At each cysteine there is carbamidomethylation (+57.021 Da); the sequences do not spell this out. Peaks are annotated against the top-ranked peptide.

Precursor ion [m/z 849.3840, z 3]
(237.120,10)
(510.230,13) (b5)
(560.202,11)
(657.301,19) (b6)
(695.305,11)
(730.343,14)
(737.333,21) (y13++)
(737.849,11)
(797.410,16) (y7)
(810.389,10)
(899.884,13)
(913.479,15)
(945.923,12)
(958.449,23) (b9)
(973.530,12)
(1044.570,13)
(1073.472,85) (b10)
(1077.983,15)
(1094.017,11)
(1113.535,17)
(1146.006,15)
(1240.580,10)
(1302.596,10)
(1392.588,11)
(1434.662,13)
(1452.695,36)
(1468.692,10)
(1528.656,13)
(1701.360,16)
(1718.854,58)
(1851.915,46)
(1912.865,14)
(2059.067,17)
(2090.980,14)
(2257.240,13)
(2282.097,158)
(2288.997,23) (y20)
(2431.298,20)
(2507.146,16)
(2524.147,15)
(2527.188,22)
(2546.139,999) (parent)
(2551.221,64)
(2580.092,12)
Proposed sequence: GSIHDFPGFDPNQDAEALYTAMK, carrying a sodium ion in place of a proton (+21.982 Da) at an undetermined site
P(correct): 40%
Next best: none close
Neutral mass: 2545.130 Da

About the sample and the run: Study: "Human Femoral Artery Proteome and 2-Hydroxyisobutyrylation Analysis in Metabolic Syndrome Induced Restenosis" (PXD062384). The sample comes from Homo sapiens. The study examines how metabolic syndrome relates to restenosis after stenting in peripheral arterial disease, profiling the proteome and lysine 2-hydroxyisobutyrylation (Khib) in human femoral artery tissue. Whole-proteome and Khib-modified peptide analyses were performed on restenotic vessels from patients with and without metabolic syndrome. Peptides were generated by digestion with trypsin. Note that the instrument was timsTOF Pro. Where isotope peaks gave a fragment's charge, it was converted to its singly charged m/z.